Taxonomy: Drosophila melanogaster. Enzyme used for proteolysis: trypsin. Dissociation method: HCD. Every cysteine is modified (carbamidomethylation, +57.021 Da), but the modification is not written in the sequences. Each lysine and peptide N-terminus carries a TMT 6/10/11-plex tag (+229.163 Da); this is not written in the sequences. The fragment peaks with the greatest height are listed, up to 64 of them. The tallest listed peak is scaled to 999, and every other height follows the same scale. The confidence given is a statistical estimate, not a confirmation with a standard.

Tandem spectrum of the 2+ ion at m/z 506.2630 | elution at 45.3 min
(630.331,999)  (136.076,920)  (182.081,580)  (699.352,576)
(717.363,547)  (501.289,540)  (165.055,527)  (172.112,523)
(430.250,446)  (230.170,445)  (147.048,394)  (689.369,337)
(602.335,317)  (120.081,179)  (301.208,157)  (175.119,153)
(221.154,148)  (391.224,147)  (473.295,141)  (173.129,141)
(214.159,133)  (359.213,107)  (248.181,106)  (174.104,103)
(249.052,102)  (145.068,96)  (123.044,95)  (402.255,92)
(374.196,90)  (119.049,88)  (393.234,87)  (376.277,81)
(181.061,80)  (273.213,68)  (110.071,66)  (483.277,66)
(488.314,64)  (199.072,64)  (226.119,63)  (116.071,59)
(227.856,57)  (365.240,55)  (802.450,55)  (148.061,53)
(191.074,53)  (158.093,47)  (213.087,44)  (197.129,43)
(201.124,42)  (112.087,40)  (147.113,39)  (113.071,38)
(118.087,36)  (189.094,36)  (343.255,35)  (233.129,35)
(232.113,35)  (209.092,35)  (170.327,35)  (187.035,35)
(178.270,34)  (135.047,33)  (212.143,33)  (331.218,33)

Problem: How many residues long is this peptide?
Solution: Residue count: 7.

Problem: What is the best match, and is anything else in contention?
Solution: AEAESLY (98%)

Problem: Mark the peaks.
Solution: y1 at 182.08 | b1 at 301.21 | b2 at 430.25 | b3 at 501.29 | b4 at 630.33 | b5 at 717.36 | b3-H2O at 483.28 | b5-H2O at 699.35 | a1 at 273.21 | a2 at 402.26 | a3 at 473.30 | a4 at 602.34 | a5 at 689.37 | int. SL-CO at 173.13 | int. SL at 201.12 | Y immonium at 136.08 | tag ion at 230.17

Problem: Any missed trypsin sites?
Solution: It has none.